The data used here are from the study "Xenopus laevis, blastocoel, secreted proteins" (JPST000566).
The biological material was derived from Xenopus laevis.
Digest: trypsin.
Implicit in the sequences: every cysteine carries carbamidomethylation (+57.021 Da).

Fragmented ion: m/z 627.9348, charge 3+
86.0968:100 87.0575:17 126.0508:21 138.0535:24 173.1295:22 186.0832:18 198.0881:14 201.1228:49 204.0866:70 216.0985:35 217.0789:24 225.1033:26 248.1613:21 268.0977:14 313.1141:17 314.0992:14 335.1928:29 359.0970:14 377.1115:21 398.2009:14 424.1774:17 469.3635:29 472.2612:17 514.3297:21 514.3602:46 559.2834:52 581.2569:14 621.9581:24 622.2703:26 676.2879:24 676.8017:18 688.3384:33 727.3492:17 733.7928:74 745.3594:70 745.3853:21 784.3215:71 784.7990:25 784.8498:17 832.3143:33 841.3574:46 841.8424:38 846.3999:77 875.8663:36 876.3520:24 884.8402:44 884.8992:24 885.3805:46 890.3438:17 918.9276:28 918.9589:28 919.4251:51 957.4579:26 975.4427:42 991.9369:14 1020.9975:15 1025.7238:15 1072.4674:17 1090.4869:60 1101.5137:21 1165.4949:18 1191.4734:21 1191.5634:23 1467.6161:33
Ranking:
* LSNTDCTDETGESHSTK | very strong, 99%
Mods: only the fixed ones
Formula: C72H116N22O35S
Cleavages seen: 15 of 16
Neutral mass: 1880.783 Da
Residues whose order the peaks leave open: T16-K17
Ions assigned:
- L/I immonium, 86.0968
- y8, 846.3999
- y13++, 733.7928
- y14++, 784.3215
- y7, 745.3594
- y10, 1090.4869
- y5, 559.2834
- b2, 201.1228
- y15++, 841.3574
- y16++, 884.8402
- y9, 975.4427
- y16-H2O++, 875.8663
- internal NT, 216.0985
- y6, 688.3384
- y15-H2O++, 832.3143
- y3, 335.1928
- y9-H2O, 957.4579
- parent-NH3+++, 622.2703
- internal SH, 225.1033
- internal TD, 217.0789
- y12++, 676.2879
- y16-NH3++, 876.3520
- a2, 173.1295
- y11, 1191.4734
- y2, 248.1613
- internal TDC, 377.1115
- y10-H2O, 1072.4674
- N immonium, 87.0575
- y4, 472.2612
- y7-H2O, 727.3492
- b8-NH3, 890.3438
- internal NT-H2O, 198.0881
- b4-H2O, 398.2009